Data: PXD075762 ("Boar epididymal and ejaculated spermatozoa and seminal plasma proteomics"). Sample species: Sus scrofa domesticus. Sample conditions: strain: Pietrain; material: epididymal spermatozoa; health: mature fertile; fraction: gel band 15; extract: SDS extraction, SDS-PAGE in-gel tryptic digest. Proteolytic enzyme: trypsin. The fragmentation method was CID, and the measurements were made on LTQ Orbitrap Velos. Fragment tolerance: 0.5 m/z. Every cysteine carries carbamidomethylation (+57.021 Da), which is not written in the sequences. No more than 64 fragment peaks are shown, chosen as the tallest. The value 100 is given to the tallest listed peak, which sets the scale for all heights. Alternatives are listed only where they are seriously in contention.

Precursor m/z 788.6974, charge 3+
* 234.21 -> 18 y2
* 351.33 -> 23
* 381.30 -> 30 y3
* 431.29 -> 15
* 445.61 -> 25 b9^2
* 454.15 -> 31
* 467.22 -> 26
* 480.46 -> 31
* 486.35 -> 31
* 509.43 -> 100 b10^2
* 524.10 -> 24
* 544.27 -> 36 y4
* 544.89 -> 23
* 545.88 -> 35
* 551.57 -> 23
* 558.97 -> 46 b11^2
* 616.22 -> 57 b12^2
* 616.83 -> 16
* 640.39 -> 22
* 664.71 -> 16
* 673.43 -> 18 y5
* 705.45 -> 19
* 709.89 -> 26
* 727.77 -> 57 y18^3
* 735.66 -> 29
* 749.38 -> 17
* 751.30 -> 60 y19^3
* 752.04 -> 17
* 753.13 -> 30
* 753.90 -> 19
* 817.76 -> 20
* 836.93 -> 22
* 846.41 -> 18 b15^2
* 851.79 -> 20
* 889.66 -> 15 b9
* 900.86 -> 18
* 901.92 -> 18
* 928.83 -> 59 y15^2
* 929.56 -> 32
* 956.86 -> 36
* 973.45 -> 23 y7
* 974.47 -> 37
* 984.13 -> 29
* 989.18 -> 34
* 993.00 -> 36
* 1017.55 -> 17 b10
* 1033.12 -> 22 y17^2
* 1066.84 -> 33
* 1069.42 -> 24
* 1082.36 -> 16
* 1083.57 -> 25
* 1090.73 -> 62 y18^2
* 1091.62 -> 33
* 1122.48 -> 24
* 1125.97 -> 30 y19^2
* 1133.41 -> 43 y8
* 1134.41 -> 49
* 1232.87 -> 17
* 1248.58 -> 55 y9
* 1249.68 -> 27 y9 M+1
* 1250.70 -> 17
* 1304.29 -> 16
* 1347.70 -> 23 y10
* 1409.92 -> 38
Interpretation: IADAHRGPAQVDCWNEYFSK
Probability correct: 0.99
Modifications: only the fixed ones; Chemical formula: C104H150N30O32S; Calculated monoisotopic mass: 2363.0753 Da; Share of listed intensity explained: 44%; Order not shown by the fragments: A4-H5, R6-A9, W14-N15, S19-K20